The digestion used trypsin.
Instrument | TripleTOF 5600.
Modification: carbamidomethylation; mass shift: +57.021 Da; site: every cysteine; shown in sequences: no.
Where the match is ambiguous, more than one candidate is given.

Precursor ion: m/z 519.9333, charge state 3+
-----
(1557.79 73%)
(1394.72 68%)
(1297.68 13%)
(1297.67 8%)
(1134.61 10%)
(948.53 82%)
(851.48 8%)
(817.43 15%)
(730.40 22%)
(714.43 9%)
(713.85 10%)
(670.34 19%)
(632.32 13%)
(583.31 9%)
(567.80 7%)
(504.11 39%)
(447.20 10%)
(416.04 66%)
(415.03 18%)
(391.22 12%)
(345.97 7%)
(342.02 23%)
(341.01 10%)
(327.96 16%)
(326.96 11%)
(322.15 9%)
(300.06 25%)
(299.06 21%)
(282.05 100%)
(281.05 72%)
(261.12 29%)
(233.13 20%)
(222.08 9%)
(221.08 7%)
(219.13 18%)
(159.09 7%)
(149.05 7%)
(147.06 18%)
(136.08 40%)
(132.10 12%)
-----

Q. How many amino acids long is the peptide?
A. The peptide is 12 residues long.

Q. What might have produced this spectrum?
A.
* YPYWPHRPIESL, probability 99%

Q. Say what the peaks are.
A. 132.10 y1; 219.13 y2; 714.43 y6; 851.48 y7; 948.53 y8; 1134.61 y9; 567.80 y9^2; 1297.67 y10; 1394.72 y11; 261.12 b2; 670.34 b10^2; 713.85 b11^2; 233.13 a2; 1557.79 precursor; 730.40 int(PHRPIE); 136.08 imm(Y)

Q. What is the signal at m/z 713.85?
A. The ion b11^2 gives the peak at m/z 713.85; it corresponds to the first 11 residues (YPYWPHRPIES), charge 2+.

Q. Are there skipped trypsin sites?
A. The peptide contains none.

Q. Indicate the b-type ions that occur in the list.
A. b2, b10 and b11.